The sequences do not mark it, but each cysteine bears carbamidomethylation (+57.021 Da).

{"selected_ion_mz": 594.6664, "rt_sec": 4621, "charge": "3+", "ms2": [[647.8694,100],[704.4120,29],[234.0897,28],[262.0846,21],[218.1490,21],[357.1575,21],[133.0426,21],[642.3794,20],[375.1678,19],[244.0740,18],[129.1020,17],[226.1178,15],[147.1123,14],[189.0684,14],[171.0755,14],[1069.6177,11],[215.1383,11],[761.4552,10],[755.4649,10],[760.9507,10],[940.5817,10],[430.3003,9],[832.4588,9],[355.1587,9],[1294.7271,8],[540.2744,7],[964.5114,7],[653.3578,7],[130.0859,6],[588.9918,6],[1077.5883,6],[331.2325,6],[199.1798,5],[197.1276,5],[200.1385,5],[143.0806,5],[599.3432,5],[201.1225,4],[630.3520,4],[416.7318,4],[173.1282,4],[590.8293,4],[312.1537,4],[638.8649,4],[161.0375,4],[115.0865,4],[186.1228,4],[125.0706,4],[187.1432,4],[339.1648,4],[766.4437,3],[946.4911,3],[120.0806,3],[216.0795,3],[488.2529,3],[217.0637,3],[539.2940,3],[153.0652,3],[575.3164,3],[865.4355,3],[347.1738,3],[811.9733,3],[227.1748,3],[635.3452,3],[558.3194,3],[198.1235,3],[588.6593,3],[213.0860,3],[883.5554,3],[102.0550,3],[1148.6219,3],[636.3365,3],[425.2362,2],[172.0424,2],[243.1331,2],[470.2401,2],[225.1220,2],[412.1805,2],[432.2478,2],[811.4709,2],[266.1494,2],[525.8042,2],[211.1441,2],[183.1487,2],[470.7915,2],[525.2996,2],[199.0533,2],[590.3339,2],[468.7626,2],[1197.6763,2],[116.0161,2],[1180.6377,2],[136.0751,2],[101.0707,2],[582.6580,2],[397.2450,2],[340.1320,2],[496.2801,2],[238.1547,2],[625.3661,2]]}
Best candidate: CTILPQEGKLPDVIAK 99%
Theoretical neutral mass: 1780.9757 Da
Matched intensity: 78%
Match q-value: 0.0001
Source protein: alanine transaminase (AXG93_4620s2190, A0A176VX62)
Location: 502-517
Organism: Marchantia polymorpha
Measured neutral mass: 1780.977 Da
Residues whose order the peaks leave open: P11-D12
Interpreted peaks:
647.8694 y12++
704.4120 y13++
234.0897 a2
262.0846 b2
218.1490 y2
357.1575 b3-H2O
133.0426 a1
642.3794 y6
375.1678 b3
244.0740 b2-H2O
129.1020 y1-H2O
226.1178 internal-PQ
147.1123 y1
1069.6177 y10
215.1383 internal-TI
761.4552 y14++ M+1
755.4649 y7
760.9507 y14++
940.5817 y9
430.3003 y4
355.1587 internal-PQE
1294.7271 y12
540.2744 internal-PQEGK
653.3578 internal-PQEGKL
130.0859 y1-NH3
588.9918 p-NH3+++
331.2325 y3
199.1798 internal-IL-CO
197.1276 internal-TI-H2O
200.1385 y2-H2O
599.3432 y11++
201.1225 y2-NH3
590.8293 y11-NH3++
312.1537 internal-PDV
638.8649 y12-H2O++
186.1228 internal-GK
187.1432 internal-TI-CO
488.2529 b4
347.1738 a3
811.9733 y15++ M+1
227.1748 internal-IL
198.1235 internal-PQ-CO
588.6593 p-H2O+++
213.0860 internal-PD
883.5554 y8
102.0550 imm E
425.2362 internal-LPDV
470.2401 b4-H2O
412.1805 internal-PQEG
811.4709 y15++
211.1441 internal-LP
183.1487 internal-LP-CO
470.7915 y9++
590.3339 y11-H2O++
1197.6763 y11
101.0707 imm Q

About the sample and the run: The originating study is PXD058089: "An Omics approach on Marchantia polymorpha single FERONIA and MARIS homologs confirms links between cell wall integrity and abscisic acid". The sample material stems from Marchantia polymorpha. Sample conditions: run type: fraction series; material: thallus with rhizoids; pooled conditions: Tak-1, Tak-2, Mpfer-1, Mpmri-1; extract: strong cation exchange fractionation; fraction: SCX fraction 6. Peptides were generated by digestion with trypsin. Mass spectrometer: Q Exactive Plus. Fragmentation method: HCD.